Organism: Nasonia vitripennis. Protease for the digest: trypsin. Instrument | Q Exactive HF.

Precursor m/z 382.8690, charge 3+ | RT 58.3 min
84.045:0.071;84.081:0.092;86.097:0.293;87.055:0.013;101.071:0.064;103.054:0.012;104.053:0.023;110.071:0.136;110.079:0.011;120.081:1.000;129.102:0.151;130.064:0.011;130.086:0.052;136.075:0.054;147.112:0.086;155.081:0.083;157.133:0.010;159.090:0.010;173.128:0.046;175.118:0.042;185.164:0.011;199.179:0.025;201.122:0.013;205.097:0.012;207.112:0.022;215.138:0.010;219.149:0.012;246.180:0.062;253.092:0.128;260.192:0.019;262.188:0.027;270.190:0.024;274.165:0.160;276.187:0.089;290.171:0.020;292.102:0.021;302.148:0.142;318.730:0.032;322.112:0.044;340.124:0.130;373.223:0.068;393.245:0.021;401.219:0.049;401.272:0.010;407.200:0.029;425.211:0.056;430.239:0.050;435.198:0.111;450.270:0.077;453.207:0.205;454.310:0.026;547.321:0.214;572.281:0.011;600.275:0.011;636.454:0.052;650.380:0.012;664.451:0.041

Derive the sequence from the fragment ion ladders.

For precursor m/z 382.8690 and charge 3+: neutral mass 1145.585 Da.

y series | from C-terminus | start H2O + H+ (19.018):
y1 147.112: +128.094 = K
y2 246.180: +99.068 = V
y3 393.245: +147.065 = F
y4 450.270: +57.025 = G
y5 547.321: +97.051 = P
The gap from the last y ion to the whole peptide (MH+) is 599.27, which corresponds to an unread stretch

b series | from N-terminus | start H+ (1.007):
b2 253.092: +252.085 = tentatively D + H, order unknown
b3 340.124: +87.032 = S
b4 453.207: +113.083 = L/I
b5 600.275: +147.068 = F

Putting the steps together: [gap 252.085]SLFPGFVK. This is not a full sequence. Read L as L or I.

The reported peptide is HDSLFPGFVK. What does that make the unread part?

252.085 = HD (calculated 252.086)
Total: 1145.587 Da calculated, 1145.585 Da from the precursor.

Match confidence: 0.99
Annotation: 84.081 Imm-K-17; 86.097 Imm-L/I; 110.071 Imm-H; 120.081 Imm-F; 129.102 y1-18; 130.086 y1-17; 147.112 y1; 155.081 internal PG; 173.128 internal SL-28; 201.122 internal SL; 205.097 internal GF; 246.180 y2; 253.092 b2; 274.165 y5^2+; 302.148 internal FPG; 322.112 b3-18; 340.124 b3; 393.245 y3; 401.219 internal PGFV; 425.211 a4; 435.198 b4-18; 450.270 y4; 453.207 b4; 547.321 y5; 572.281 a5; 600.275 b5